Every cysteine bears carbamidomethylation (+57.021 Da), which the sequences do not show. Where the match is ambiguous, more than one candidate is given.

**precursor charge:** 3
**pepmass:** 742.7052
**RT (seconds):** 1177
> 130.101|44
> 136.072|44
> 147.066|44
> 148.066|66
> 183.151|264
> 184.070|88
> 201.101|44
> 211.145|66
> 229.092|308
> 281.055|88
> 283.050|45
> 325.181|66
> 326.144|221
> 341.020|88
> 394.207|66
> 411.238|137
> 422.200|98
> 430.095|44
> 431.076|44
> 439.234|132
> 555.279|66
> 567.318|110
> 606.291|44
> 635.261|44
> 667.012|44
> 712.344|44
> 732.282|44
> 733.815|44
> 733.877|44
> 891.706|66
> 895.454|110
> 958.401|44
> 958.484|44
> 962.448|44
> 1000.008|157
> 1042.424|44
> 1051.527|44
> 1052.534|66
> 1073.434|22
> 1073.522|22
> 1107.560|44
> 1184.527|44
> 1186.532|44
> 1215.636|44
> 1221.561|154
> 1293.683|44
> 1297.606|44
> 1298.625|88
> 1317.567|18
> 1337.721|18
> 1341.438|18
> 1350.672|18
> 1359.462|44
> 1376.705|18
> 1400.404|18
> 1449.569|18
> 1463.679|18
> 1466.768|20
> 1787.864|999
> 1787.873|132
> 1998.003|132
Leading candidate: NNPIPQVNKPQENFDNMVK [90%]
Mods: none | Molecular formula: C96H152N28O31S | Theoretical neutral mass: 2225.0899 Da | Precursor mass error: +1.7 ppm | Share of listed intensity explained: 25% | Observed mass: 2225.094 Da | Order not fixed by the main ion series: P5-V7, N8-K9, P10-F14, D15-K19
Fragment annotation:
  606.29 y5
  1221.56 y10
  1463.68 y12
  1787.87 y15
  1998.00 y17
  229.09 b2
  326.14 b3
  439.23 b4
  422.20 b4-NH3
  201.10 a2

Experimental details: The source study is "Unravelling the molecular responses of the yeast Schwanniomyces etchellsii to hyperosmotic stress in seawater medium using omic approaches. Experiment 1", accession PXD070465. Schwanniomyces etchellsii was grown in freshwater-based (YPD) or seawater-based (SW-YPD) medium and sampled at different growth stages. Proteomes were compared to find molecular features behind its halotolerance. Conditions of this sample: organism: Schwanniomyces etchellsii; strain: CECT 11406; material: yeast cells. Digestion enzyme: trypsin. These spectra were measured on TripleTOF 6600+.